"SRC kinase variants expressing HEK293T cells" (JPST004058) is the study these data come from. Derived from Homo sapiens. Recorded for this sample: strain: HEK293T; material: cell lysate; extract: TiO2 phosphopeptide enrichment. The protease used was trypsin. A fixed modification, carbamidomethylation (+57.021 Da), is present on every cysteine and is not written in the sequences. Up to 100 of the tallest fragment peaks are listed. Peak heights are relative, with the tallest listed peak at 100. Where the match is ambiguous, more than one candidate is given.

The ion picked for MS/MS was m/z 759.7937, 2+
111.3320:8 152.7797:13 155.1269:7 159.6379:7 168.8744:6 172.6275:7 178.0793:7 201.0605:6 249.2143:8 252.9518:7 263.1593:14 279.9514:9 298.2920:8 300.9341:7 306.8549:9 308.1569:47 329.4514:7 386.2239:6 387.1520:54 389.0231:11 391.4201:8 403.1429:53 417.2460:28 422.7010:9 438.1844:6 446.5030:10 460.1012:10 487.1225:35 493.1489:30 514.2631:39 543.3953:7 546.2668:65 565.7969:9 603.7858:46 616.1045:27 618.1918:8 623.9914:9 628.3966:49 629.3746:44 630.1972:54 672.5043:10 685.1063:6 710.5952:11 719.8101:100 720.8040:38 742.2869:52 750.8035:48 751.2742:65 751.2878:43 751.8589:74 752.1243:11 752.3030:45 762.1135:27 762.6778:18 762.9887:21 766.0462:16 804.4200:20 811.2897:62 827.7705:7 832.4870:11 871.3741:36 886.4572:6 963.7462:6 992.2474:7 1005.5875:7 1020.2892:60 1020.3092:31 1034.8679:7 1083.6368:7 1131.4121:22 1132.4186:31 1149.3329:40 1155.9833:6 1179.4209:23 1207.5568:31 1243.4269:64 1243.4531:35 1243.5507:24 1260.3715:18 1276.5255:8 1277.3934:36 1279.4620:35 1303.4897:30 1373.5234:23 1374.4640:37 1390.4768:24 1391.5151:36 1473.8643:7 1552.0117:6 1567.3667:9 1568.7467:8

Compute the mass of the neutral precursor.
1517.573 Da, i.e. (m/z − 1.00728) × 2.

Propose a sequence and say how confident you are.
1. KLQEEY[Phospho]Y[Phospho]EEK [99%]

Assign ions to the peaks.
ion	m/z
y8-H2O²⁺	630.1972
precursor-NH3²⁺	751.2742
y6	1020.3092
y7	1149.3329
b8	1243.4269
y8-NH3	1260.3715
y8	1277.3934
y9	1390.4768

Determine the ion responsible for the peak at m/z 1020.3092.
m/z 1020.3092, ion y6, the last 6 residues (EYYEEK), charge 1+.

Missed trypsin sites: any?
n = 1; after K1.

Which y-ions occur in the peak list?
y6, y7, y8 and y9.

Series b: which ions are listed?
b8.